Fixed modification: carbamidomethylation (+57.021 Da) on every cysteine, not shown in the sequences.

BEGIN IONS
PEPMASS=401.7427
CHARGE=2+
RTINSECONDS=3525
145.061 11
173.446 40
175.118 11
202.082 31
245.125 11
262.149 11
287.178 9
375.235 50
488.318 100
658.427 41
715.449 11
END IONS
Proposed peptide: SGGLLLSR - 0.99
Formula: C34H63N11O11
Monoisotopic mass: 801.4709 Da
Bonds covered: 7 of 7
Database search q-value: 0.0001
From protein: Tensin-4 (TNS4, Q8IZW8)
Position in protein: 181-188
Species: Homo sapiens
Stretches of unproven order: none
Peak labels:
| m/z | ion |
|---|---|
| 175.118 | y1 |
| 262.149 | y2 |
| 375.235 | y3 |
| 488.318 | y4 |
| 658.427 | y6 |
| 715.449 | y7 |
| 145.061 | b2 |
| 202.082 | b3 |
| 245.125 | y2-NH3 |

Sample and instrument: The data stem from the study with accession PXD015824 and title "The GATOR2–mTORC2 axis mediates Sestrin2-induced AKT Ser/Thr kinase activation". The sample was sourced from Homo sapiens. Peptides were generated by digestion with trypsin. Which instrument and fragmentation? Orbitrap Fusion and HCD.